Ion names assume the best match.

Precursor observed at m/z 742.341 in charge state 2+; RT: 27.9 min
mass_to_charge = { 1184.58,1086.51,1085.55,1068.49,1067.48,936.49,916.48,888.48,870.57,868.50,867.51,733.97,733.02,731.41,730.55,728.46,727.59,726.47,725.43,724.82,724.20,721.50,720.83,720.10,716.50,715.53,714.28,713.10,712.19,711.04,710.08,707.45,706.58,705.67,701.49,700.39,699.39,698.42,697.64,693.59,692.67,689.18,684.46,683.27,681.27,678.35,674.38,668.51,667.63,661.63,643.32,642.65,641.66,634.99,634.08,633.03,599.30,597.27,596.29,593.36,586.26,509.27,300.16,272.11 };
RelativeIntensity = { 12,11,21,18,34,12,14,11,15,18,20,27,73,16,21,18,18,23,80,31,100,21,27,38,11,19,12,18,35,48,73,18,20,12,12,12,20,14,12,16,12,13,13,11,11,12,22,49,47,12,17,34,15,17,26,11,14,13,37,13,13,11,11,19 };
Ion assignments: 733.02 = p-H2O++, 667.63 = y6, 596.29 = y5, 642.65 = y11++, 1085.55 = y9, 867.51 = y8, 272.11 = a3, 728.46 = b6-H2O, 870.57 = b8-H2O, 599.30 = b5-H2O, 597.27 = y5 13C, 1184.58 = y10, 888.48 = b8, 300.16 = b3, 509.27 = y4, 1086.51 = y9 13C
Peptide candidates:
1. EAVVW[+31.9898]EAASM[+15.9949]SQK (prob. 90%)
Calculated mass: 1482.6661 Da
Bonds covered: 7 of 12
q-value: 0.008

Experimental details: This one is from Homo sapiens. The study maps proteins bound to the long non-coding RNA TUG1 in HEK293T cells by CRISPR-guided proximity biotinylation (CARPID) followed by quantitative mass spectrometry, under normal conditions and after camptothecin treatment. MALAT1-targeted CARPID serves as a specificity comparison. Sample details: strain: HEK293T; material: cells; treatment: bait: MALAT1-targeting guide RNA; method: CARPID proximity labelling, LC-MS/MS. Digestion: trypsin. Fragments were measured at unit resolution, so match them within 0.5 m/z.